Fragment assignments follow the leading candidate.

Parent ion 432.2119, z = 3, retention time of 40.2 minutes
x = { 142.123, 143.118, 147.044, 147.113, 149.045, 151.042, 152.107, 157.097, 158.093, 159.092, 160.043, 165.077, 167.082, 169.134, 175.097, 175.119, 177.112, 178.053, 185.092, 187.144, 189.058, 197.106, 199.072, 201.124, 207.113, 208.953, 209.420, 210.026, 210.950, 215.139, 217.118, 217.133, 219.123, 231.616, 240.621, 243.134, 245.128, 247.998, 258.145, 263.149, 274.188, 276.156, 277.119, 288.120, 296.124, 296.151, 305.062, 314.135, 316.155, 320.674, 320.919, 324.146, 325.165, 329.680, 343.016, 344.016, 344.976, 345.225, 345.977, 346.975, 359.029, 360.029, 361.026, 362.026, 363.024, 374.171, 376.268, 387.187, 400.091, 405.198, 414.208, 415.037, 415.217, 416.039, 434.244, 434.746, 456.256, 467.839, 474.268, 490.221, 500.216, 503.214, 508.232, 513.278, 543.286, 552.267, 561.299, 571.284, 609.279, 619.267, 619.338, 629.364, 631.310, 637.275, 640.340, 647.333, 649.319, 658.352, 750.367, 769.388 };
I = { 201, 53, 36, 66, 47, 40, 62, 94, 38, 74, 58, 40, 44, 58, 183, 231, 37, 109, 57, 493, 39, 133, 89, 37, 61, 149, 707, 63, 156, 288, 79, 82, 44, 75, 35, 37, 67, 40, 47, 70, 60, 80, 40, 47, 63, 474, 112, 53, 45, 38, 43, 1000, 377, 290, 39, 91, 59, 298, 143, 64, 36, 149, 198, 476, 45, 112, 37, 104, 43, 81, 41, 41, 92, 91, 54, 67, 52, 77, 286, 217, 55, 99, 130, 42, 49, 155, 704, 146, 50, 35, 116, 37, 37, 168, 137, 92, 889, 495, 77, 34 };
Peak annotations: 175.119 y1, 274.188 y2, 345.225 y3, 474.268 y4, 561.299 y5, 658.352 y6, 329.680 y6^2+, 324.146 b2, 508.232 b4, 637.275 b5, 158.093 y1-NH3, 456.256 y4-H2O, 543.286 y5-H2O, 640.340 y6-H2O, 320.674 y6-H2O^2+, 769.388 y7-H2O, 490.221 b4-H2O, 619.267 b5-H2O, 296.151 a2, 609.279 a5, 288.120 int(SEA), 296.124 int(PSE-H2O), 314.135 int(PSE), 387.187 int(SEAV), 500.216 int(WPSE), 159.092 imm. W
Peptide: HWPSEPSEAVR (confident, 99%)
Mods: none | Elemental formula: C57H83N17O18 | Share of listed intensity explained: 38% | Bond coverage: 8 of 10 | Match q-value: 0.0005 | Species: Mus musculus | Cleavage: one end was not made by the enzyme | Residues whose order the peaks leave open: H1-W2, P3-S4

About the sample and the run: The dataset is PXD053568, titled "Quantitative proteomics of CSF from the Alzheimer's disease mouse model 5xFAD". The origin of the sample is Mus musculus. The sample: material: cerebrospinal fluid. Proteolysis was carried out with trypsin. Instrument and fragmentation method: Q Exactive HF, HCD.